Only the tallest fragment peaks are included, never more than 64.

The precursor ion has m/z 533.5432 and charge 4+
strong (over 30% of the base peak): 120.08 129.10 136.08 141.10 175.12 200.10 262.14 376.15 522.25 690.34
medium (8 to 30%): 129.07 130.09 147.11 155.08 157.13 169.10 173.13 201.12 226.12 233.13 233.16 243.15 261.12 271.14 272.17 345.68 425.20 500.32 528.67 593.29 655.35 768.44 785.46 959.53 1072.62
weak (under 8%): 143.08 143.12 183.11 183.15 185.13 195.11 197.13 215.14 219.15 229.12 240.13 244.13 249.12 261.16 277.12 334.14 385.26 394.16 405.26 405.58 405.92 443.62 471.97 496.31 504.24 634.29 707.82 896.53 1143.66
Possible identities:
1. GAAALDRIKLFEGVPAPYDK | very strong, 99%
Modifications: none
Chemical formula: C98H155N25O28
Calculated monoisotopic mass: 2130.1473 Da
Error: -1.7 ppm
Matched intensity: 74%
Bond coverage: 11 of 19
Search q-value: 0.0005
Stretches of unproven order: G1-A2, L5-R7, I8-K9, L10-V14
Fragment matches:
m/z 129.10: y(1)-H2O
m/z 522.25: y(4)
m/z 120.08: immonium F
m/z 141.10: internal PA-CO
m/z 262.14: y(2)
m/z 690.34: y(6)
m/z 376.15: internal PYD
m/z 136.08: immonium Y
m/z 200.10: b(3)
m/z 169.10: internal PA
m/z 147.11: y(1)
m/z 201.12: internal LD-CO
m/z 233.13: internal PY-CO
m/z 129.07: b(2)
m/z 345.68: y(6)++
m/z 593.29: y(5)
m/z 157.13: internal AL-CO
m/z 425.20: y(3)
m/z 130.09: y(1)-NH3
m/z 655.35: b(7)
m/z 271.14: b(4)
m/z 233.16: internal LF-CO
m/z 261.12: internal PY
m/z 243.15: a(4)
m/z 249.12: internal FE-CO
m/z 261.16: internal LF
m/z 277.12: internal FE
m/z 185.13: internal AL
m/z 244.13: y(2)-H2O
m/z 496.31: b(10)-H2O++
m/z 229.12: internal LD
m/z 197.13: internal VP
m/z 143.08: internal AA
m/z 334.14: internal FEG
m/z 896.53: b(9)

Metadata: Digestion: trypsin. Spectra from Q Exactive, fragmentation method HCD.